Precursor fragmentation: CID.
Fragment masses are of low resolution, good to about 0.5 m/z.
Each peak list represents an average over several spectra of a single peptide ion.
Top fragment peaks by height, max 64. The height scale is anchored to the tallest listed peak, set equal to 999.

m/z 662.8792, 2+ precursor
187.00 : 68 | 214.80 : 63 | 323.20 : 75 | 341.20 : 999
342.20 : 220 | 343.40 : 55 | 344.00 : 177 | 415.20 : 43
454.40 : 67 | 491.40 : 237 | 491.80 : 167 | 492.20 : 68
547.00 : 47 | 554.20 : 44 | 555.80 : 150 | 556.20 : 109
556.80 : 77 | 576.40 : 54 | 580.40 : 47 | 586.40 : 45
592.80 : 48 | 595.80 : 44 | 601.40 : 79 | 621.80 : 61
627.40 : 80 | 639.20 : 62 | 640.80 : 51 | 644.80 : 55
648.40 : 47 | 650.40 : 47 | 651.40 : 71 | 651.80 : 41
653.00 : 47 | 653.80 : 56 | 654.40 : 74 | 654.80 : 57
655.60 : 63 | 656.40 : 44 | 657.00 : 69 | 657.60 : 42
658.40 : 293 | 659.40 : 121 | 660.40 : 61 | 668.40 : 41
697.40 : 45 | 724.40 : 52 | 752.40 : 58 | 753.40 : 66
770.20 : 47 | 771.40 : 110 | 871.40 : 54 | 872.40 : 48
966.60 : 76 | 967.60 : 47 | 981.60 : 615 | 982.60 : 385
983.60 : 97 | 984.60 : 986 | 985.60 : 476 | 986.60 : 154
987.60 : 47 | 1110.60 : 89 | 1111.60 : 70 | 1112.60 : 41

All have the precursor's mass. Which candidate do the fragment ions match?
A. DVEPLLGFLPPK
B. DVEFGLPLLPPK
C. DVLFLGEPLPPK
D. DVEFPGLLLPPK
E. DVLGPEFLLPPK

A, that is, DVEPLLGFLPPK. Counting the matched b and y ions gives 15 for A, 10 for B, 7 for C, 11 for D and 7 for E.

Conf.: near certain, 99%
What each peak is: 187.00: a2 | 323.20: y3-H2O | 341.20: y3 | 344.00: b3 | 454.40: y4 | 491.40: y9(2+) | 554.20: b5 | 555.80: y10(2+) | 601.40: y5 | 658.40: y6 | 659.40: y6+i | 724.40: b7 | 771.40: y7 | 871.40: b8 | 966.60: b9-H2O | 967.60: b9-H2O+i | 981.60: y9 | 982.60: y9+i | 984.60: b9 | 985.60: b9+i | 1110.60: y10 | 1111.60: y10+i